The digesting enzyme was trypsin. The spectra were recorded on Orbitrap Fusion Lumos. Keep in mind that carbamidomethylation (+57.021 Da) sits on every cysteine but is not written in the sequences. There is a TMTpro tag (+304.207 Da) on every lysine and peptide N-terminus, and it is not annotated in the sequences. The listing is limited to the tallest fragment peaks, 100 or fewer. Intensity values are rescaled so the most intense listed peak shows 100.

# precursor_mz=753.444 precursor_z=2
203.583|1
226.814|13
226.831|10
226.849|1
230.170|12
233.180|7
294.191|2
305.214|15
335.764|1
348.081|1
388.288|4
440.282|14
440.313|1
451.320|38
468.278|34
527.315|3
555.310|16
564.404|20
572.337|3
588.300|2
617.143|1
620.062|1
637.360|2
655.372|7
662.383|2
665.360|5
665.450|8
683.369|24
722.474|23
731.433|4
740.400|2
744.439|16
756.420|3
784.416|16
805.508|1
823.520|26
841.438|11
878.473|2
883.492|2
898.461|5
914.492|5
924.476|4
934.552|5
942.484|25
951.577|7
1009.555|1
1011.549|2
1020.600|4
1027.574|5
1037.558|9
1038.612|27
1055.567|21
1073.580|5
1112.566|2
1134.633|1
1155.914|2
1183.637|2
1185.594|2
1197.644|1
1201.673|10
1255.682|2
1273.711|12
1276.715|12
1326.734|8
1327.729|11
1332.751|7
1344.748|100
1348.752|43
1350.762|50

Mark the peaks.
m/z 451.320: y1
m/z 564.404: y2
m/z 665.450: y3
m/z 722.474: y4
m/z 823.520: y5
m/z 951.577: y6
m/z 1038.612: y7
m/z 468.278: b1
m/z 555.310: b2
m/z 683.369: b3
m/z 784.416: b4
m/z 841.438: b5
m/z 942.484: b6
m/z 1055.567: b7
m/z 805.508: y5-H2O
m/z 934.552: y6-NH3
m/z 1020.600: y7-H2O
m/z 665.360: b3-H2O
m/z 924.476: b6-H2O
m/z 1037.558: b7-H2O
m/z 440.282: a1
m/z 527.315: a2
m/z 655.372: a3
m/z 756.420: a4
m/z 914.492: a6
m/z 1027.574: a7
m/z 744.439: precursor-H2O 2+
m/z 305.214: cleaved tag

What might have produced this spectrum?
YSQTGTLK
Probability correct: 99%

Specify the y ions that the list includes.
y1, y2, y3, y4, y5, y6 and y7.

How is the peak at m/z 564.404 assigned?
The signal at m/z 564.404 is annotated y2: the last 2 residues (LK), charge 1+.